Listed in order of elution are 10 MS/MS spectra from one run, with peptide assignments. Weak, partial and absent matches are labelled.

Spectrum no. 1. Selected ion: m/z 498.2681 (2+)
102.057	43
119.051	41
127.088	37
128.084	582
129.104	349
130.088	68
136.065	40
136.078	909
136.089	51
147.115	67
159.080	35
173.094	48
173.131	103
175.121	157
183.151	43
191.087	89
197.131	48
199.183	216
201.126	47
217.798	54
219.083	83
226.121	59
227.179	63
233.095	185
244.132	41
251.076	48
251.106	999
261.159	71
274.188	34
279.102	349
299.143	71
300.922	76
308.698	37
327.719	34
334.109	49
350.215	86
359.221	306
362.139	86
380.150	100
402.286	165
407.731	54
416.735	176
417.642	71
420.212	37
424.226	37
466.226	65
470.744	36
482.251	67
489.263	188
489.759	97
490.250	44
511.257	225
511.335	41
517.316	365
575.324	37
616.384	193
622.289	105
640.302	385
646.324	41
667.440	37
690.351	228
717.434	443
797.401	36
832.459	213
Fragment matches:
imm. Y	136.078
internal-TV-CO	173.131
y1	175.121
internal-TV	201.126
internal-DK	244.132
a2	251.106
y2	274.188
b2	279.102
y5(2+)	308.698
y6-H2O(2+)	350.215
y6(2+)	359.221
b3-H2O	362.139
b3	380.150
y3	402.286
y7-H2O(2+)	407.731
y7(2+)	416.735
precursor-H2O(2+)	489.263
precursor-NH3(2+)	489.759
y4	517.316
y5	616.384
y6	717.434
y7	832.459
Putative IDs:
  YDTVDKVR (confidence 99%)

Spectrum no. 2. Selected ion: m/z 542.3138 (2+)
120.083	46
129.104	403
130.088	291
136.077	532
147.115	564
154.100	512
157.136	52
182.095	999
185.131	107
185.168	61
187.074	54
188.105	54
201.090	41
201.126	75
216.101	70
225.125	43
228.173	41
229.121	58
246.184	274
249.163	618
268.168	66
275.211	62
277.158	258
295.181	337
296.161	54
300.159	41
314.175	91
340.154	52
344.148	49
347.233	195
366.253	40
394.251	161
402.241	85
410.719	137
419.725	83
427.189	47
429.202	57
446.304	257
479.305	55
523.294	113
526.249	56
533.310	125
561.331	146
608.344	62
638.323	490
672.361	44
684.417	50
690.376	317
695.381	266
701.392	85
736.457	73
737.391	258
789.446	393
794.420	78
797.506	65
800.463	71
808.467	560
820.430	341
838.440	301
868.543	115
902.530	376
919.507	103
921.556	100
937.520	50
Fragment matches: no ion series assigned
Putative IDs: no reliable match

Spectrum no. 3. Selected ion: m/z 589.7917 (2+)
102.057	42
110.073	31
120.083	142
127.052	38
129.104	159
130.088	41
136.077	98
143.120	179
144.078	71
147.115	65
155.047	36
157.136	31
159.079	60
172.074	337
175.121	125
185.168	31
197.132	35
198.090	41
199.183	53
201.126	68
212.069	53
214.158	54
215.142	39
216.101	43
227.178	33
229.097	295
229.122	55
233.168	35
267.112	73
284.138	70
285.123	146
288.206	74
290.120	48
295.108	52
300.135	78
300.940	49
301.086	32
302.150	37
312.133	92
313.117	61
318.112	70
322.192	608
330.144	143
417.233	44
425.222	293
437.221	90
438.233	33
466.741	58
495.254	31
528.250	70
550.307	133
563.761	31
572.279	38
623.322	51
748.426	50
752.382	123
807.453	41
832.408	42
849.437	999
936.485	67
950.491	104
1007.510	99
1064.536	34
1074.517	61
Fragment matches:
imm. F	120.083
a2	144.078
b2-NH3	155.047
internal-GT	159.079
b2	172.074
y1	175.121
internal-GGT-H2O	198.090
internal-LD-CO	201.126
b3-NH3	212.069
internal-GGT	216.101
b3	229.097
internal-LD	229.122
a4	302.150
b4-H2O	312.133
b4-NH3	313.117
y2	322.192
b4	330.144
y6(2+)	425.222
y3	437.221
y7-H2O(2+)	466.741
y8-H2O(2+)	495.254
internal-PW(ox)LD	528.250
y4	550.307
y5	752.382
y6-NH3	832.408
y6	849.437
y7	950.491
y8	1007.510
y9	1064.536
Putative IDs:
  NGGTPW(ox)LDFR (confidence 75%)

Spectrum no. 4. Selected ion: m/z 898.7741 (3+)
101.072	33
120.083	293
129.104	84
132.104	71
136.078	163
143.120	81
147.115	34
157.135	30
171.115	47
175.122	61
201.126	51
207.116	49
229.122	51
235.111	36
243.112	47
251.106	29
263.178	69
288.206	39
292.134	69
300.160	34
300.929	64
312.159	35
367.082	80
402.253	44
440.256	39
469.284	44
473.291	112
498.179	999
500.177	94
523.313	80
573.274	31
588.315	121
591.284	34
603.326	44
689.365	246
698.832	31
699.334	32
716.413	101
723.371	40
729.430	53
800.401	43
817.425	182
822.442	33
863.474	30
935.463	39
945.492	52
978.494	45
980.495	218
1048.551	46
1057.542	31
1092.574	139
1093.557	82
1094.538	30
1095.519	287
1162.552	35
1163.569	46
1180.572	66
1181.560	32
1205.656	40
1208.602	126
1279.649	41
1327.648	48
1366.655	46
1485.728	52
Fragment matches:
imm. Q	101.072
imm. F	120.083
imm. Y	136.078
y1	175.122
internal-LD-CO	201.126
internal-SF-CO	207.116
internal-LD	229.122
internal-SF	235.111
y2	288.206
internal-YQ	292.134
internal-ALD	300.160
internal-PDV	312.159
y3	402.253
b4	440.256
y4	473.291
y5	588.315
b5	603.326
y6	689.365
b12-H2O(2+)	698.832
b12-NH3(2+)	699.334
b6	716.413
y7-NH3	800.401
y7	817.425
b7	863.474
b8	978.494
y8	980.495
y9	1095.519
b10-H2O	1162.552
b10	1180.572
y10	1208.602
y11	1279.649
b11	1327.648
y12	1366.655
b13	1485.728
Putative IDs:
  KPDVYIFDDSFSALDYQTDANLR isolated at M+1 (confidence 99%)

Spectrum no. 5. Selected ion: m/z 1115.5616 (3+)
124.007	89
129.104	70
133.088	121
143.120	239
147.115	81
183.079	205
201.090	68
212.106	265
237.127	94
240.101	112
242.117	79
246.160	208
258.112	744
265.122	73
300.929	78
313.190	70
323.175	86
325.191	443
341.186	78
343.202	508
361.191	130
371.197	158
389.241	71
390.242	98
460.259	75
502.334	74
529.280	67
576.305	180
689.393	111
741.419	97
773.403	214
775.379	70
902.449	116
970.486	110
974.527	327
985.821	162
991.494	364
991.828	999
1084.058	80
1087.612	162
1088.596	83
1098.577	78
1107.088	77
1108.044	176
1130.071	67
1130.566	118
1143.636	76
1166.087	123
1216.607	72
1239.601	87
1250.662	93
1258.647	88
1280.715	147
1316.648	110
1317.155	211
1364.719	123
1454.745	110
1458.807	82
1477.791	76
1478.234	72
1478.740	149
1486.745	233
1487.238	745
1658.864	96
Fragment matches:
y1-H2O	129.104
y1	147.115
b2-H2O	183.079
b2	201.090
b3-H2O	240.101
internal-PGS	242.117
b3	258.112
internal-GIPG	325.191
internal-PGSV	341.186
a4	343.202
b4	371.197
y3	389.241
internal-YLI	390.242
y4	502.334
y18(2+)	1130.566
y19(2+)	1166.087
y20(2+)	1216.607
y22(2+)	1317.155
y26(2+)	1487.238
Putative IDs:
  EAGIPGSVSNTAGTFVC(cam)N(deam)HIM(ox)YQVQYLIEK isolated at M+1 (confidence 20%)
  EAGIPGSVSNTAGTFVC(cam)NHIM(ox)YQVQYLIEK isolated at M+2 (confidence 20%)
  EAGIPGSVSNTAGTFVC(cam)NHIM(ox)YQ(deam)VQYLIEK isolated at M+1 (confidence 5%)
  EAGIPGSVSNTAGTFVC(cam)NHIM(ox)YQVQ(deam)YLIEK isolated at M+1 (confidence 5%)
Deamidation and a 13C precursor both add about 1 Da.

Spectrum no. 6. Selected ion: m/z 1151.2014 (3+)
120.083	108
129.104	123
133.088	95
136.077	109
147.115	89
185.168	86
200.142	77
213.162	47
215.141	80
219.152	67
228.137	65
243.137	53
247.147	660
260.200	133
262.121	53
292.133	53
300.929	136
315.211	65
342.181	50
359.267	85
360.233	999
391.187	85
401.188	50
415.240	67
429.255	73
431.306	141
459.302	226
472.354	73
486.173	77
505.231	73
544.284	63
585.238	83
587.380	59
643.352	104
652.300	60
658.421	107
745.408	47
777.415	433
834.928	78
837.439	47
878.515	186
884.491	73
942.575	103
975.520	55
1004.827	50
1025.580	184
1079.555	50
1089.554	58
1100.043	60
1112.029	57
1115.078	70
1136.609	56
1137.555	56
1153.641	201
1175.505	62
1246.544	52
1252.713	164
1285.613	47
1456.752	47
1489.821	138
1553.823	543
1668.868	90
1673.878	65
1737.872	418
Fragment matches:
imm. F	120.083
imm. Y	136.077
a2	215.141
b2	243.137
y3	391.187
y4	505.231
y5	652.300
b9	1137.555
y9	1175.505
y10	1246.544
Putative IDs:
  EIYQNFDKVFNLQTTDM(ox)TAFNDFFNKED isolated at M+1 (confidence 30%)
  EIYQN(deam)FDKVFNLQTTDM(ox)TAFNDFFNKED (confidence 20%)
  EIYQNFDKVFN(deam)LQTTDM(ox)TAFNDFFNKED (confidence 15%)
  EIYQNFDKVFNLQ(deam)TTDM(ox)TAFNDFFNKED (confidence 5%)
Deamidation and a 13C precursor both add about 1 Da.

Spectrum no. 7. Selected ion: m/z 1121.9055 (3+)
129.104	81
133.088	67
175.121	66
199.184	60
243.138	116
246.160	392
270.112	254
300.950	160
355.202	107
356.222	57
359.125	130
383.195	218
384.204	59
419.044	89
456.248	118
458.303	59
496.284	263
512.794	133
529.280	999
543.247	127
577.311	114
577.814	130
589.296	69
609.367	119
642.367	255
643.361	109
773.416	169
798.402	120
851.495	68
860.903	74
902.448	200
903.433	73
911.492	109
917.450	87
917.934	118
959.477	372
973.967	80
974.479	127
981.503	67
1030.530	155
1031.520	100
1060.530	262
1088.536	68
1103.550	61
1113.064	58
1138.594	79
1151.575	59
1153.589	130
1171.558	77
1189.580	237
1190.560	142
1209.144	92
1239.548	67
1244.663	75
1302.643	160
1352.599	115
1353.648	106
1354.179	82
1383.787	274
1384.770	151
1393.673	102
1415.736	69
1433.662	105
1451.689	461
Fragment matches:
y1	175.121
internal-EI	243.138
y2	246.160
internal-PGD	270.112
internal-LLE	356.222
internal-PGDI	383.195
internal-PGDII	496.284
y5	529.280
internal-PGDIIL	609.367
y6	642.367
y7	773.416
b16(2+)	860.903
y8	902.448
b17(2+)	917.450
y9	959.477
b18(2+)	973.967
b19(2+)	1030.530
y10	1060.530
b21(2+)	1151.575
y11-H2O	1171.558
y11	1189.580
b11	1239.548
y12	1302.643
b12	1352.599
y13	1415.736
b13-H2O	1433.662
b13	1451.689
Putative IDs:
  EGQTEEIDAHELVPGDIILLETGEMIPADAR isolated at M+2 (confidence 90%)

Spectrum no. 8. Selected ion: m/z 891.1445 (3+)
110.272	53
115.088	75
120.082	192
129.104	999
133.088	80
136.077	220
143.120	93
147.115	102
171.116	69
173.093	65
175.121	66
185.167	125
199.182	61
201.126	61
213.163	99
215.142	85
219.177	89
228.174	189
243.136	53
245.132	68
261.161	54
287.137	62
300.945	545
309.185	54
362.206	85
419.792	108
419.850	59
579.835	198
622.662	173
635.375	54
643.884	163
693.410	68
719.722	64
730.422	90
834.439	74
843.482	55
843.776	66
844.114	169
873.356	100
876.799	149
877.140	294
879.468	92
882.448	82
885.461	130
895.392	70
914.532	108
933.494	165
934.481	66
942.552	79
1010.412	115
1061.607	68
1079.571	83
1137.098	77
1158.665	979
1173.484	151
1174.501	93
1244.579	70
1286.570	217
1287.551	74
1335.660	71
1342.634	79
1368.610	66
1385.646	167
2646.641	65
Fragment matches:
a1	115.088
imm. F	120.082
imm. Y	136.077
y1	175.121
b3	287.137
y10(2+)	579.835
y11-NH3(2+)	635.375
y11(2+)	643.884
y12(2+)	693.410
y6	730.422
y7	843.482
y23(3+)	843.776
y23(3+) isotope	844.114
precursor-NH3(3+)	885.461
b9	895.392
y8	914.532
b10	1010.412
y9	1061.607
y10	1158.665
b11	1173.484
b12	1286.570
b13	1385.646
Putative IDs:
  (carb)-VSGLDHGADDYIVKPFAIEELLAR (confidence 50%)

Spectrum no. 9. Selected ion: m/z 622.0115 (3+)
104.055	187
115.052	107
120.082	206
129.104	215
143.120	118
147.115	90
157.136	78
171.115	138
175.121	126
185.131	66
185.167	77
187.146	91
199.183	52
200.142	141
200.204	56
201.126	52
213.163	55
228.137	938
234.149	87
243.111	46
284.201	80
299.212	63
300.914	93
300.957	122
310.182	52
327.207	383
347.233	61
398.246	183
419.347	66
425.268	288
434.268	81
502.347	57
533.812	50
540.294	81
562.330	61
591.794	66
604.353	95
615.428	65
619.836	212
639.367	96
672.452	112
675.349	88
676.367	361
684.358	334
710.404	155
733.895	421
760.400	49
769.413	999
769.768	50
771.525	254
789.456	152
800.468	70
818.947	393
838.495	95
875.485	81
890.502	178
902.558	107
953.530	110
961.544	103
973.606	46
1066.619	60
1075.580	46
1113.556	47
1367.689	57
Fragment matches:
b1	115.052
internal-VA-CO	143.120
internal-VA	171.115
y1	175.121
internal-LV-CO	185.167
a2	200.142
internal-LV	213.163
b2	228.137
internal-LVA	284.201
a3	299.212
b3	327.207
b4	398.246
y3	425.268
y9(2+)	533.812
y4	540.294
y11(2+)	619.836
y5	639.367
y12-H2O(2+)	675.349
y12(2+)	684.358
y6	710.404
y13(2+)	733.895
y14-H2O(2+)	760.400
y14(2+)	769.413
y15(2+)	818.947
y7	838.495
y16(2+)	875.485
y8	953.530
y9	1066.619
Putative IDs:
  (carb)-ALVAVEGDIDKAVDHLR (confidence 85%)

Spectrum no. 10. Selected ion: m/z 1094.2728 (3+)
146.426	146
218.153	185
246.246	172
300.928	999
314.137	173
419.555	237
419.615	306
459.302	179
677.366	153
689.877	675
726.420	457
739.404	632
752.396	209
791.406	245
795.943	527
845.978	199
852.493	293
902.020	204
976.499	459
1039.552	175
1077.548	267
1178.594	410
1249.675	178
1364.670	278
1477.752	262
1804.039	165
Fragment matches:
y2	218.153
internal-PDT	314.137
y4	459.302
y6	677.366
b12(2+)	689.877
b6	726.420
b13(2+)	739.404
y7	791.406
b14(2+)	795.943
b15(2+)	852.493
b16(2+)	902.020
y9	976.499
b9	1039.552
y10	1077.548
y11	1178.594
b11	1249.675
y13	1364.670
y14	1477.752
Putative IDs:
  VIDRELPDTPLEVLLVLDATTGQNAM(ox)LQAK isolated at M+1 (confidence 99%)

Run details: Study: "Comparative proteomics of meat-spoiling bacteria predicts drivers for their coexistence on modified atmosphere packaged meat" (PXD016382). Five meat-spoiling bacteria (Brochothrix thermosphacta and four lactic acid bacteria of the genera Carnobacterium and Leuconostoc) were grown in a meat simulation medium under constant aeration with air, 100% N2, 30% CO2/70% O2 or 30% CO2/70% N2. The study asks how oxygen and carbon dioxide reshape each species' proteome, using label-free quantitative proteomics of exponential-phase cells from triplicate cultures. Conditions of this sample: material: bacterial cells; medium: meat simulation medium; time: exponential growth phase. Digestion protease: trypsin. Instrument = Q Exactive HF-X; fragmentation = HCD.